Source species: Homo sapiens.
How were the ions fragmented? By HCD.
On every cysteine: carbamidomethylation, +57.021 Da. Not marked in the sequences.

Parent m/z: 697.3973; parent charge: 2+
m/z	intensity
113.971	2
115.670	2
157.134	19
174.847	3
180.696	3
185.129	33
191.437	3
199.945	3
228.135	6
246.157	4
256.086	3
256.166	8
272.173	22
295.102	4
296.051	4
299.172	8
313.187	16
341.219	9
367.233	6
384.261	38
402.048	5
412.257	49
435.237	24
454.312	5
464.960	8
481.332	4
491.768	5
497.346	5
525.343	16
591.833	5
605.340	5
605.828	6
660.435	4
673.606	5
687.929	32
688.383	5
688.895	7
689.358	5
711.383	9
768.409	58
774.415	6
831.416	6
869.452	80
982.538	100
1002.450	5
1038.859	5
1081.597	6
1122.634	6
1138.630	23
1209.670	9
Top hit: ALAGVLTGYIYPR
Probability correct: 99%
Mods: none; Elemental formula: C66H104N16O17; Calculated mass: 1392.7765 Da; Precursor error: +2.5 ppm; Intensity explained: 80%; Protein's organism: Homo sapiens; Neutral mass: 1392.780 Da; Order not fixed by the main ion series: A1-L2, Y9-I10, P12-R13
Peak identities: 157.134 a2 | 185.129 b2 | 228.135 int(AGV) | 256.166 b3 | 272.173 y2 | 313.187 b4 | 341.219 int(LAGV) | 384.261 a5 | 412.257 b5 | 435.237 y3 | 491.768 y8 2+ | 497.346 a6 | 525.343 b6 | 605.340 y11 2+ | 688.383 parent-H2O 2+ | 688.895 parent-NH3 2+ | 711.383 y5 | 768.409 y6 | 869.452 y7 | 982.538 y8 | 1081.597 y9 | 1122.634 b11 | 1138.630 y10 | 1209.670 y11